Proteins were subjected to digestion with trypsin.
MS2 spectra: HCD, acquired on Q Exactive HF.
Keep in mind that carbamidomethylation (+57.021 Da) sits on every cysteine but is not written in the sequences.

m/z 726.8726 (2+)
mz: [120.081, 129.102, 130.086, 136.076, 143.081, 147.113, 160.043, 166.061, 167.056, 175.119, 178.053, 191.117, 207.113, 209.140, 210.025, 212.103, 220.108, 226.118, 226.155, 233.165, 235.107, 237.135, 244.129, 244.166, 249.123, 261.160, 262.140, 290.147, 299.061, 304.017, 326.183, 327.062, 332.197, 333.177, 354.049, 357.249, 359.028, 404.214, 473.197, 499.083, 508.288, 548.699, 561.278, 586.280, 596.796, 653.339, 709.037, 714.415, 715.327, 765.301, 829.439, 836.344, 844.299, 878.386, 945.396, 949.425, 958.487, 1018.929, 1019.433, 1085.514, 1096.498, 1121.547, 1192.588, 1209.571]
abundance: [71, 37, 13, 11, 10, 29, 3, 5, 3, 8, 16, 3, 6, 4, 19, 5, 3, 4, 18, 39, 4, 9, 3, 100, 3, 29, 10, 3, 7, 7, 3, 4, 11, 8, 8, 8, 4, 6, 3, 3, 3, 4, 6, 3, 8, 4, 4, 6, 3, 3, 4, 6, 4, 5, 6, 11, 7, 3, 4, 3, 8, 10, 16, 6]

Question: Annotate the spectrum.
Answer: y1+ = 147.113, y2+ = 244.166, y3+ = 357.249, y6+ = 714.415, y7+ = 829.439, y8+ = 958.487, y9+ = 1121.547, y9++ = 561.278, y10+ = 1192.588, y10++ = 596.796, y11++ = 653.339, b2+ = 261.160, b3+ = 332.197, b9+ = 1096.498, b10+ = 1209.571, y1-H2O+ = 129.102, y1-NH3+ = 130.086, y2-H2O+ = 226.155, a2+ = 233.165, int AY-CO = 207.113, int AY = 235.107, int DK = 244.129, int DKND = 473.197, immonium F = 120.081, immonium Y = 136.076

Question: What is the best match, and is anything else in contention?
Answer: FLAYEDKNDIPK (prob. 99%)

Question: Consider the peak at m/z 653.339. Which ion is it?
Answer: Peak m/z 653.339 -> y11++: the last 11 residues (LAYEDKNDIPK), charge 2+.

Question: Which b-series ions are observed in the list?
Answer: b2, b3, b9 and b10.